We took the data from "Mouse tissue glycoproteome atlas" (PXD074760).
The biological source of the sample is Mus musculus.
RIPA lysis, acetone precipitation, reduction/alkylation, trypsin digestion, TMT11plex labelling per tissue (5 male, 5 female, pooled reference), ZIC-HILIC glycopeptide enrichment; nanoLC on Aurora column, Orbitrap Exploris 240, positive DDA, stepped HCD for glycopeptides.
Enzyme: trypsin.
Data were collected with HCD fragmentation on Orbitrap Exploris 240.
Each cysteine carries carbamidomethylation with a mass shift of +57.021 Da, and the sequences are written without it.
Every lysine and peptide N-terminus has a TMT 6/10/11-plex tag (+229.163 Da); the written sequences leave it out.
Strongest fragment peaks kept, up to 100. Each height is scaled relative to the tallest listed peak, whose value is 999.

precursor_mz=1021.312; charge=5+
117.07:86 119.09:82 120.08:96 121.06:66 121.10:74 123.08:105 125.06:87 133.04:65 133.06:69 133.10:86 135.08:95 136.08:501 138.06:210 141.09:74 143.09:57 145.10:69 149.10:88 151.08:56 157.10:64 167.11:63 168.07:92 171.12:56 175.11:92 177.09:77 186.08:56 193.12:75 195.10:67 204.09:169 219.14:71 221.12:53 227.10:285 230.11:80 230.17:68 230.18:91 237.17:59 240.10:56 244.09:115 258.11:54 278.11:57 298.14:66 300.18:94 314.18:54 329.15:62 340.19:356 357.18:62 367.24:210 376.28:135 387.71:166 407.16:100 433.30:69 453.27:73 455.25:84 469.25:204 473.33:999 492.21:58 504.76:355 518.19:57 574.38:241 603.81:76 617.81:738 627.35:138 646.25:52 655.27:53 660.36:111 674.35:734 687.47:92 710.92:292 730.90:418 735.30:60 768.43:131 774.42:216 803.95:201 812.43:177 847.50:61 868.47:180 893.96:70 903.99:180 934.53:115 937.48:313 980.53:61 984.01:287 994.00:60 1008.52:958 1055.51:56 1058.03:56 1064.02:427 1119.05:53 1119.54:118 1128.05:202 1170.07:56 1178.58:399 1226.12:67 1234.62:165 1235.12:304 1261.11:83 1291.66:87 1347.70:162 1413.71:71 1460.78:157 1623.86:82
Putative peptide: HPYFYAPELLYYAEQYNEILTQCCAEADKESCLTPK
Conf.: confident
Next best: n/a
Mods: only the fixed ones | Formula: C222[13C]12H348N49[15N]3O69S3 | Monoisotopic mass: 5101.4796 Da | Bond coverage: 29 of 35 | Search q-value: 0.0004 | Species: Mus musculus | Precursor neutral mass: 5101.524 Da
Fragment matches:
m/z 473.33: y2
m/z 1008.52: b6
m/z 617.81: b8^2
m/z 674.35: b9^2
m/z 136.08: imm(Y)
m/z 1064.02: y14^2
m/z 730.90: b10^2
m/z 1178.58: y16^2
m/z 340.19: internal PEL
m/z 504.76: b6^2
m/z 937.48: b5
m/z 1235.12: y17^2
m/z 710.92: y8^2
m/z 984.01: y13^2
m/z 227.10: internal PE
m/z 574.38: y3
m/z 774.42: b4
m/z 367.24: b1
m/z 469.25: b5^2
m/z 1128.05: y15^2
m/z 803.95: y10^2
m/z 868.47: y11^2
m/z 903.99: y12^2
m/z 812.43: b11^2
m/z 387.71: b4^2
m/z 1234.62: b8
m/z 1347.70: b9
m/z 1460.78: b10
m/z 627.35: b3
m/z 376.28: y1
m/z 768.43: y9^2
m/z 1119.54: y15-NH3^2
m/z 934.53: y6
m/z 244.09: internal NE
m/z 407.16: internal YNE
m/z 120.08: imm(F)
m/z 687.47: y4
m/z 1291.66: y18^2
m/z 1261.11: b18^2
m/z 1623.86: b11
m/z 230.11: internal TQ
m/z 453.27: internal PELL
m/z 893.96: b12^2
m/z 230.17: cleaved tag
m/z 1226.12: y17-H2O^2
m/z 298.14: internal APE
m/z 133.04: imm(C(cam))
m/z 329.15: internal AEQ
m/z 357.18: internal NEI
m/z 847.50: y5
m/z 994.00: b14^2
m/z 237.17: y2^2
m/z 492.21: internal YAEQ
m/z 278.11: internal YN
m/z 1058.03: b15^2
m/z 1170.07: y16-NH3^2
m/z 1055.51: y14-NH3^2
m/z 240.10: internal EQ-H2O
m/z 314.18: b3^2
m/z 258.11: internal EQ
m/z 1119.05: y15-H2O^2